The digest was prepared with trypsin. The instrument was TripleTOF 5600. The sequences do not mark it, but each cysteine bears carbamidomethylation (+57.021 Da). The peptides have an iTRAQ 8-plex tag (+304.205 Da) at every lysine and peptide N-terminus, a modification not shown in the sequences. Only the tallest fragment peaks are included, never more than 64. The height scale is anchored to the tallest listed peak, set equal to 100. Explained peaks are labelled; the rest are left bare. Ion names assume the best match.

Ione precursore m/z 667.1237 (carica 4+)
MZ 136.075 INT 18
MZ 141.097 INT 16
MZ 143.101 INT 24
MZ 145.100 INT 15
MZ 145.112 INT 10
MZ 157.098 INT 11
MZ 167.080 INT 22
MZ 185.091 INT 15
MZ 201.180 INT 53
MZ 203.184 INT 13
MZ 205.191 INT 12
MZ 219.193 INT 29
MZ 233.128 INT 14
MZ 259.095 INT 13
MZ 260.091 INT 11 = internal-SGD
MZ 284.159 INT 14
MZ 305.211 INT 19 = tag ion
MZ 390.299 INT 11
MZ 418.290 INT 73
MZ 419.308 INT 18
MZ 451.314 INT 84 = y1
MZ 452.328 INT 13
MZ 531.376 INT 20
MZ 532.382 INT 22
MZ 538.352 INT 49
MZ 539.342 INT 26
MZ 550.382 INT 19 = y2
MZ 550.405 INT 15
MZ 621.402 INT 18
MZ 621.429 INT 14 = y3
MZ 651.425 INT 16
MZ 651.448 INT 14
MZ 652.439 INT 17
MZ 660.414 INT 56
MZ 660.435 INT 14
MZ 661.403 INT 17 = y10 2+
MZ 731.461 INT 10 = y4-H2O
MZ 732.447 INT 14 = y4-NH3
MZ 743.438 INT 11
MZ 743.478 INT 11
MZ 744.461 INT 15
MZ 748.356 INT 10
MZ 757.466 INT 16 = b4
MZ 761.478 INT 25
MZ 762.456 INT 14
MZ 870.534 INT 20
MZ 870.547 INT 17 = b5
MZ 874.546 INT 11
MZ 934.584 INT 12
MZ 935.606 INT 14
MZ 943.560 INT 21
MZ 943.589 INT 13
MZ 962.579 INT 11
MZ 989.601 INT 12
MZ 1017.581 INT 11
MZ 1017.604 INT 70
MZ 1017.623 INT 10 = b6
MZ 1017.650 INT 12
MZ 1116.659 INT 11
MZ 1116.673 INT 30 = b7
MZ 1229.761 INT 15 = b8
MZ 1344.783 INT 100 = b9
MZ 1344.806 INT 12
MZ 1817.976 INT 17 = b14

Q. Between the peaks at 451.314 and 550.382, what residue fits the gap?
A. That is a gap of 99.068, so it matches valine (V) (residue mass 99.068).

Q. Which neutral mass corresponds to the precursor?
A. The expression (m/z − 1.00728) × 4 evaluates to 2664.466 Da.

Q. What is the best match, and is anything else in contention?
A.
1) RQPALFVIDITSGDVQAVK: very high
Apparently also in the isolation window: LIETLSTPSVLSK/3 at m/z 666.06, with b2 531.376, y2 538.352, y3 651.425, b3 660.414, b4 761.478, b5 874.546, y6 934.584